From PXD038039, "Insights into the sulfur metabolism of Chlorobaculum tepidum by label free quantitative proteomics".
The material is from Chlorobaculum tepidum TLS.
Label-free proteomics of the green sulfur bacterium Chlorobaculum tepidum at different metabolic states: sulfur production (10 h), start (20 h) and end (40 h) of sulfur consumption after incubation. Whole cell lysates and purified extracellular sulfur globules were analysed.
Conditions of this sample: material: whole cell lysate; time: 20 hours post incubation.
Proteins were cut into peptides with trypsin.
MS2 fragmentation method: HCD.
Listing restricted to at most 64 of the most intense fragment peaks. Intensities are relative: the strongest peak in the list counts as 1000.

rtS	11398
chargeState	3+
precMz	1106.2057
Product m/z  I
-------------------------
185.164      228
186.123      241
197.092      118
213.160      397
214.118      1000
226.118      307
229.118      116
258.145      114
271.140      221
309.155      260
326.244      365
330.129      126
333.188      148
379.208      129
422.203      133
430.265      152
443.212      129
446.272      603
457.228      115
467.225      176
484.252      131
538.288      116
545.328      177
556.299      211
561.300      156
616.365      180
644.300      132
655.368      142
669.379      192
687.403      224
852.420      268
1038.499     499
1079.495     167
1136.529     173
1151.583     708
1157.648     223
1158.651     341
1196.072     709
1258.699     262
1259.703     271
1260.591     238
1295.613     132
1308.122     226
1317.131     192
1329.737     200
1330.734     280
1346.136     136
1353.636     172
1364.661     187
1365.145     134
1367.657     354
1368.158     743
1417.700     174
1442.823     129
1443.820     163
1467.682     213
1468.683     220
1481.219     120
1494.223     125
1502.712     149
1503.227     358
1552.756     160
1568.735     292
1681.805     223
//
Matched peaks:
186.12 → a2
197.09 → b2-NH3
214.12 → b2
271.14 → NVG internal
333.19 → y3
446.27 → y4
467.23 → b5-NH3
484.25 → b5
561.30 → y5
852.42 → y7
1038.50 → y8
1151.58 → y9
1260.59 → y21++
1308.12 → y22-H2O++
1317.13 → y22++
1353.64 → y11
1367.66 → y23++
1368.16 → y23++ isotope
1467.68 → y12
1468.68 → y12 isotope
1494.22 → y26-NH3++
1502.71 → y26++
1503.23 → y26++ isotope
1568.74 → y13
1681.81 → y14
First choice: VNVGNVTLEPQFLSVLTNSDIWYQDITGR + a calcium ion in place of two protons (+37.947 Da) (site open)
How sure: good, 90%
Alternatives: nothing close
Species: Chlorobaculum tepidum